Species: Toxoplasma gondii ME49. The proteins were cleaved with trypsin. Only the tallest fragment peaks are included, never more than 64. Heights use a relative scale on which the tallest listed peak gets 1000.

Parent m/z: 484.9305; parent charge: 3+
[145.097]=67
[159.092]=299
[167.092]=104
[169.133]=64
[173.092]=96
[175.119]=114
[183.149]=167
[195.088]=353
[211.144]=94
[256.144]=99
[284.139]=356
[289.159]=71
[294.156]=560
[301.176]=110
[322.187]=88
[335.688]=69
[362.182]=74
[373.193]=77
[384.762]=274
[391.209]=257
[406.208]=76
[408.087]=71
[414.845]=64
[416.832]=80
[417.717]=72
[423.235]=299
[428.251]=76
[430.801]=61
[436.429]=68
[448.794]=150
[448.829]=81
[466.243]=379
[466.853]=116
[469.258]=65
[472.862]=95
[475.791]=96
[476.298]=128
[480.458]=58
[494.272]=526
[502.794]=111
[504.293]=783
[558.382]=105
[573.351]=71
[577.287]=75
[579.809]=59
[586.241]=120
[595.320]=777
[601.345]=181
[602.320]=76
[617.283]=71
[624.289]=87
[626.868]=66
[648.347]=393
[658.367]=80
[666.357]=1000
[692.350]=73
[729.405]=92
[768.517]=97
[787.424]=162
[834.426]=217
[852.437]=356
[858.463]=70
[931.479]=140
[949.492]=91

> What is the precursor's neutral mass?
Multiplying (m/z − 1.00728) by 3 gives a neutral mass of 1451.770 Da.

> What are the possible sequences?
GHVPIPWATATFR
Confidence in the match: very high

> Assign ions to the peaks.
145.097  AT-CO internal
159.092  immonium W
167.092  a2
173.092  AT internal
175.119  y1
183.149  PI-CO internal
195.088  b2
211.144  PI internal
256.144  PW-CO internal
284.139  PW internal
289.159  y5-H2O(2+)
294.156  b3
301.176  b6(2+)
322.187  y2
391.209  b4
406.208  y3-NH3
417.717  y7-H2O(2+)
423.235  y3
466.243  y8-H2O(2+)
476.298  a5
494.272  y4
504.293  b5
573.351  a6
595.320  y5
601.345  b6
648.347  y6-H2O
666.357  y6
787.424  b7
834.426  y7-H2O
852.437  y7
858.463  b8
931.479  y8-H2O
949.492  y8

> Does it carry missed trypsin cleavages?
Missed sites: 0.

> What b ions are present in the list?
b2, b3, b4, b5, b6, b7 and b8.

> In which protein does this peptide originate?
Transmembrane protein (TGME49_308970, A0A125YT37), residues 150 to 162.